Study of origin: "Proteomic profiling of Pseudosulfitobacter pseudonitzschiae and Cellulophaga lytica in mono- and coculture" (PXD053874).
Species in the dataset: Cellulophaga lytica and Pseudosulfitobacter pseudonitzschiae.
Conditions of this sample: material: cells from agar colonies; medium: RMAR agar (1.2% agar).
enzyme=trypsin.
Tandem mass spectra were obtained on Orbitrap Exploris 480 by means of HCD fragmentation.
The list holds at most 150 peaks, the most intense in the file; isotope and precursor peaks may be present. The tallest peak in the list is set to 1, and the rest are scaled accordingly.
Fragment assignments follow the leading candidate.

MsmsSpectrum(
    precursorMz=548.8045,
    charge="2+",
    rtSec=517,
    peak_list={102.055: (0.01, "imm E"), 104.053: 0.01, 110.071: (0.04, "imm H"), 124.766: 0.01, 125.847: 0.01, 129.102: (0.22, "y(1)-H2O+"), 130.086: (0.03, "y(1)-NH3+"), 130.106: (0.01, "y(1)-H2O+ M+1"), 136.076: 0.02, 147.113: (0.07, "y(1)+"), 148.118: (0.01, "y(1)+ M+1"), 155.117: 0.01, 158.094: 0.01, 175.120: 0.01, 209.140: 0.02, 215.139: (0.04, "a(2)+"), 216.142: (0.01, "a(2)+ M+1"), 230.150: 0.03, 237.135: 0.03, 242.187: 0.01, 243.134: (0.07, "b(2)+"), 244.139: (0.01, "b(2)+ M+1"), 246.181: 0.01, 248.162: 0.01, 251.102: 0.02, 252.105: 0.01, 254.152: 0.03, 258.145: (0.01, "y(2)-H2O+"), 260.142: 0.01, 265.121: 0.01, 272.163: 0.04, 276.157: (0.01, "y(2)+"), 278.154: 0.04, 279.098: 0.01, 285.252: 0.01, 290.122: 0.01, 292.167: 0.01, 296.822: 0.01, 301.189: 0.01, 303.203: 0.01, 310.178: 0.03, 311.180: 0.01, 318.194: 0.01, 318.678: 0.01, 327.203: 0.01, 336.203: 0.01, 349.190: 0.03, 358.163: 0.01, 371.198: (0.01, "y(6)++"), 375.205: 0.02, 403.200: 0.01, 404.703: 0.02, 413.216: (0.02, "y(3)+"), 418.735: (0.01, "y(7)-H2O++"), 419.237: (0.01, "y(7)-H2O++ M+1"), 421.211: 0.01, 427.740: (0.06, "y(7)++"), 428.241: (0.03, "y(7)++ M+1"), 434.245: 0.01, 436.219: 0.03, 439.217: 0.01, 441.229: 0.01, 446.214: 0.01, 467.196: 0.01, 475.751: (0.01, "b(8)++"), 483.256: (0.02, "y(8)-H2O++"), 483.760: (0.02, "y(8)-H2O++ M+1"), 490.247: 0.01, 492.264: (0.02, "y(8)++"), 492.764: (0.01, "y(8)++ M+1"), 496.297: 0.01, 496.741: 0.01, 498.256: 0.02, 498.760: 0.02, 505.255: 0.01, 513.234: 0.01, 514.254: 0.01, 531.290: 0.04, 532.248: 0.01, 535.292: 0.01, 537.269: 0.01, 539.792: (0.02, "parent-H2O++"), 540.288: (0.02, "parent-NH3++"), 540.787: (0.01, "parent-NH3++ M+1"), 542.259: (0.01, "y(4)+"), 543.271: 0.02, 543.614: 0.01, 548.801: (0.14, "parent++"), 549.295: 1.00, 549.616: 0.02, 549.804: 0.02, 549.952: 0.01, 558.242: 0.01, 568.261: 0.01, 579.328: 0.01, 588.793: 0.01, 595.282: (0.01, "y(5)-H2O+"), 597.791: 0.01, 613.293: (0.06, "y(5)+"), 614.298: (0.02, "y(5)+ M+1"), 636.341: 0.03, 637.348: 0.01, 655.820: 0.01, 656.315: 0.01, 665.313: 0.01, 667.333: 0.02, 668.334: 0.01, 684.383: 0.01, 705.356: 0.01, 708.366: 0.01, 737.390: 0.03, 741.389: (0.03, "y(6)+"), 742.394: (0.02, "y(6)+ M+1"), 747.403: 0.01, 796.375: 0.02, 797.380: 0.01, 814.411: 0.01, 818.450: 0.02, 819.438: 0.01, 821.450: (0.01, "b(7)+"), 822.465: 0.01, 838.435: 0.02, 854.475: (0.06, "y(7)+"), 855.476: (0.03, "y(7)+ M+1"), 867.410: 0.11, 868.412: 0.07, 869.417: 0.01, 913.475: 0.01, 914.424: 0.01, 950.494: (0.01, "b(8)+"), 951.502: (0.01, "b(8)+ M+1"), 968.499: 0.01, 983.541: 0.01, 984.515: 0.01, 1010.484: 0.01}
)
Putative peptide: LELKAEHEK, 99%
Modifications: none
Calculated monoisotopic mass: 1095.5924 Da
Intensity explained: 34%
Cleavages seen: 8 of 8
Protein: Ribonuclease Y (rny, F0RFB2)
Protein's organism: Cellulophaga lytica
Order taken from the database: none